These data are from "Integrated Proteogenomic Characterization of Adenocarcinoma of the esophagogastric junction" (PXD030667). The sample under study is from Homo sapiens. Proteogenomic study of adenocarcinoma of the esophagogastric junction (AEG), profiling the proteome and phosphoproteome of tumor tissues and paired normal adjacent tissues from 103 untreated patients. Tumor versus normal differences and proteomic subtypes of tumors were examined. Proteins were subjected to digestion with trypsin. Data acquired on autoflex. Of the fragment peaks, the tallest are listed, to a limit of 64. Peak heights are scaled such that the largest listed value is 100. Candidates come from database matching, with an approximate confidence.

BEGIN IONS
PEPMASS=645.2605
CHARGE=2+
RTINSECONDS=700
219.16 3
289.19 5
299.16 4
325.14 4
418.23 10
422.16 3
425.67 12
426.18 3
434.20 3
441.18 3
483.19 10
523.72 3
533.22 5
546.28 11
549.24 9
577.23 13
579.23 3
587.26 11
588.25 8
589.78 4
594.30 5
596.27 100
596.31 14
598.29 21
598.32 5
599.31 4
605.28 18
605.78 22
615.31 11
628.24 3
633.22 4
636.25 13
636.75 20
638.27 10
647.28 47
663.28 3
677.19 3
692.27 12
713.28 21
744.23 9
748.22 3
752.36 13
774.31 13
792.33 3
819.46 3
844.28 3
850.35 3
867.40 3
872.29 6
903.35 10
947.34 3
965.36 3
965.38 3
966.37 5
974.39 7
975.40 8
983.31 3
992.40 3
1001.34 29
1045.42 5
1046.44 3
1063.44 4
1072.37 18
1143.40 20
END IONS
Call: (pyro)-QNVDHS(ph)QEAAK [0.99]
Modified residues: cyclisation to pyroglutamate on the N-terminus and phosphorylation on S6
Monoisotopic mass: 1288.5085 Da
Bond coverage: 8 of 10
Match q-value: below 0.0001
Protein: Sulfhydryl oxidase 1 (QSOX1, O00391)
Protein positions: 421-431
Taxon: Homo sapiens
Observed mass: 1288.506 Da
Peaks accounted for: y3 289.19; b3 325.14; y4 418.23; b4-H2O 422.16; y7++ 425.67; y8-H3PO4++ 434.20; y8++ 483.19; y9-H2O++ 523.72; y5 546.28; a5 549.24; b5 577.23; p-H3PO4++ 596.27; y6-H3PO4 615.31; p-H2O++ 636.25; p-NH3++ 636.75; y6 713.28; b6 744.23; y7-H3PO4 752.36; b7-H3PO4 774.31; y7 850.35; y8-H3PO4 867.40; b7 872.29; b8-H3PO4 903.35; y8-H2O 947.34; y8 965.38; b9-H3PO4 974.39; b9-H3PO4 isotope 975.40; b8-H2O 983.31; b8 1001.34; b10-H3PO4 1045.42; y9-H2O 1046.44; b9 1072.37; b10 1143.40